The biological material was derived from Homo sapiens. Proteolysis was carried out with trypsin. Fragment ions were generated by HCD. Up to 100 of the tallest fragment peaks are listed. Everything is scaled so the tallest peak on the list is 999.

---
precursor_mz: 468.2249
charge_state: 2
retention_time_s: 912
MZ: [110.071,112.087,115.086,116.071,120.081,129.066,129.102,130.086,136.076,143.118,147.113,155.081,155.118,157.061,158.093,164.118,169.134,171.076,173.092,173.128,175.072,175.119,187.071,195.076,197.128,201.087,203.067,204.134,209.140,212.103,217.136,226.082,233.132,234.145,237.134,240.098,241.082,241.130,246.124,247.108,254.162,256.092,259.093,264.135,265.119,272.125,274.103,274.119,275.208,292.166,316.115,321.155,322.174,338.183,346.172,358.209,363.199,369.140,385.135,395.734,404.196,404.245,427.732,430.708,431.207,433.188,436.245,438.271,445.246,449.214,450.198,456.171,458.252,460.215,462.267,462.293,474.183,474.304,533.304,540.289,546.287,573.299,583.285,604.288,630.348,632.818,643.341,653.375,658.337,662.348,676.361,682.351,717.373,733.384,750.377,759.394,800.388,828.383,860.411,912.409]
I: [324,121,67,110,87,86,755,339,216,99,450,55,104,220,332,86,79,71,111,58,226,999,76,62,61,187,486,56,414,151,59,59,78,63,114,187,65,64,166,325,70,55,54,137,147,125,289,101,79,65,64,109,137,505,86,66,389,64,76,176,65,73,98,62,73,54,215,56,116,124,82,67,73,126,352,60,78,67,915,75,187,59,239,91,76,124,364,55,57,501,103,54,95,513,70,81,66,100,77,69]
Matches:
1. SDAEAVSTR [0.99]
Modified residues: none; Monoisotopic mass: 934.4356 Da; Precursor mass error: -0.4 ppm; Matched intensity: 36%; Backbone bonds with an ion: 6 of 8; From protein: Transcription initiation factor TFIID subunit 7-like (TAF7L, Q5H9L4); Residues: 271-279; Observed mass: 934.435 Da; Residues whose order the peaks leave open: S1-D2, S7-T8
Annotated peaks: Imm-R-NH3 112.087, y1-NH3 158.093, a2 175.072, y1 175.119, b2 203.067, b3-H2O 256.092, int. AEA 272.125, b3 274.103, int. DAE 316.115, y3-NH3 346.172, y3 363.199, b4-H2O 385.135, y4-NH3 445.246, b5-H2O 456.171, y4 462.267, b5 474.183, y5 533.304, y6 662.348, y7 733.384